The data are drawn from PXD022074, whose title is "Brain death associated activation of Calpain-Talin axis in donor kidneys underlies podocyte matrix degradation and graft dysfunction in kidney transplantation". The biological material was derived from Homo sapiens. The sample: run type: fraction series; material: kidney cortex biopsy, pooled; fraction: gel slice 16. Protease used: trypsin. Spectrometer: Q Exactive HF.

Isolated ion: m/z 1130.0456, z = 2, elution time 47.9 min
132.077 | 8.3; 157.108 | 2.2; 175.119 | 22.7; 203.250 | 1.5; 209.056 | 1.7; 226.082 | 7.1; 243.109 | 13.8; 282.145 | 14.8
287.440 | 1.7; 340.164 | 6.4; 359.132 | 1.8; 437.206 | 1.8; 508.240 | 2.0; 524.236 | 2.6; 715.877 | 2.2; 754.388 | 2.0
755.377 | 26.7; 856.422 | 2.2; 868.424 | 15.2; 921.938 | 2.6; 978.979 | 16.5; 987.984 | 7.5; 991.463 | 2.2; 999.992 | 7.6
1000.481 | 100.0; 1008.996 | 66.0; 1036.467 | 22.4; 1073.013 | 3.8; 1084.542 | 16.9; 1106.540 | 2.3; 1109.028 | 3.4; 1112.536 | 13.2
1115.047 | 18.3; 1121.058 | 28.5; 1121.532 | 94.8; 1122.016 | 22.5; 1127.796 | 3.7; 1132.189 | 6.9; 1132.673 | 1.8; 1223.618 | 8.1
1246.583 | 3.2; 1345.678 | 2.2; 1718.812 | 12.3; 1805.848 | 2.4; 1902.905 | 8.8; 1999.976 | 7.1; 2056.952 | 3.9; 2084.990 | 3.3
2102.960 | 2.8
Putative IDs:
1) NQPPSPEFVARPVGVC(cam)SMMR [highly likely, 90%]
Chemical formula: C96H155N29O28S3
Mass error: +0.4 ppm
Matched intensity: 77%
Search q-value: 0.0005
Protein: Guanidino acid hydrolase, mitochondrial (AGMAT, Q9BSE5)
Organism: Homo sapiens
Neutral mass: 2258.077 Da
Order taken from the database: P6-E7, F8-R11, P12-C16, S17-M19
Fragment matches: 1000.481 = y18-NH3++; 1121.532 = prec-NH3++; 1008.996 = y18++; 1121.058 = prec-H2O++; 755.377 = y13++; 175.119 = y1+; 1036.467 = y9+; 868.424 = b16++; 282.145 = int(PPS); 243.109 = b2+; 1718.812 = b16-NH3+; 1902.905 = y17-NH3+; 1223.618 = b11+; 999.992 = y18-H2O++; 226.082 = b2-NH3+; 1999.976 = y18-NH3+; 340.164 = b3+; 1073.013 = y19++; 2084.990 = b19+; 1246.583 = y11-NH3+; 524.236 = b5+; 1805.848 = b17-NH3+; 157.108 = y1-H2O+; 1345.678 = y12-NH3+; 508.240 = int(PPSPE); 437.206 = b4+